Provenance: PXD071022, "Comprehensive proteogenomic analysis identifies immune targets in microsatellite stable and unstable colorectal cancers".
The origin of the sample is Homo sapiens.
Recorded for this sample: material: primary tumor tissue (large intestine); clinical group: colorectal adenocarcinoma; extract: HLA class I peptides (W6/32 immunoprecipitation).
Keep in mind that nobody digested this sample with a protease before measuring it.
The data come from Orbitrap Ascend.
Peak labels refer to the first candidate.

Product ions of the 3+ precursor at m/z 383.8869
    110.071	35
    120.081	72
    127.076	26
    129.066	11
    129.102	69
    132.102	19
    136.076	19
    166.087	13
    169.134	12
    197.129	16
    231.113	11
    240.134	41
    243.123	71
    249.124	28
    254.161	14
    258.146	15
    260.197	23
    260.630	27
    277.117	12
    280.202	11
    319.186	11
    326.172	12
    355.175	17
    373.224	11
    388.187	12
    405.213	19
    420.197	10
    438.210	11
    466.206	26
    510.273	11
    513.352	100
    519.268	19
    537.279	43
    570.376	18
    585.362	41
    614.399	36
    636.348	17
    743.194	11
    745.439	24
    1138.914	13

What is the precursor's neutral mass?
In daltons, 1148.639, from (m/z − 1.00728) × 3.

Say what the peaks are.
{"Imm-F": 120.081, "y1+": 132.102, "b2-H2O+": 240.134, "b2+": 258.146, "y2+": 260.197, "y6++": 373.224, "b3-NH3+": 388.187, "b3+": 405.213, "y4+": 513.352, "y5+": 614.399, "y6+": 745.439}

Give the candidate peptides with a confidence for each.
1. KEFMTPRKL (confidence 99%)

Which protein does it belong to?
Tryptophan--tRNA ligase, cytoplasmic (WARS1, P23381), residues 458 to 466.